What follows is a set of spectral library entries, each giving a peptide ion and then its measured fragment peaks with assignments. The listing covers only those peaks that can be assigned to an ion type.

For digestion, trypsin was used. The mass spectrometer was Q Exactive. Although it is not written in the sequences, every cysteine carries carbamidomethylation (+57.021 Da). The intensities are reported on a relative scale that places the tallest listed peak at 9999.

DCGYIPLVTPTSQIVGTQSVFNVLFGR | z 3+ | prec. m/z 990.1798
232.140   1052 (y2)
276.065   1395 (b2)
310.212   918 (internal-PLV)
333.086   4121 (b3)
379.209   1688 (y3)
381.122   1120 (internal-CGY)
411.260   1023 (internal-PLVT)
414.198   1025 (internal-PTSQ)
468.155   3630 (a4)
492.293   1805 (y4)
496.150   4008 (b4)
527.283   1246 (internal-PTSQI)
581.239   812 (a5)
591.360   626 (y5)
609.234   1903 (b5)
626.350   652 (internal-PTSQIV)
705.403   1274 (y6)
824.452   1189 (y15-17^2+)
852.474   4279 (y7)
918.438   860 (b8)
951.541   2031 (y8)
1038.574   4880 (y9)
1166.634   1915 (y10)
1267.682   1991 (y11)
1306.694   585 (y12-18)
1307.687   723 (y12-18 isotope)
1324.702   9999 (y12)
1405.762   989 (y13-18)
1423.770   6728 (y13)
1536.850   1780 (y14)
1751.942   747 (y16)
1932.023   1130 (y18-18)
1950.040   4433 (y18)
Match confidence: confident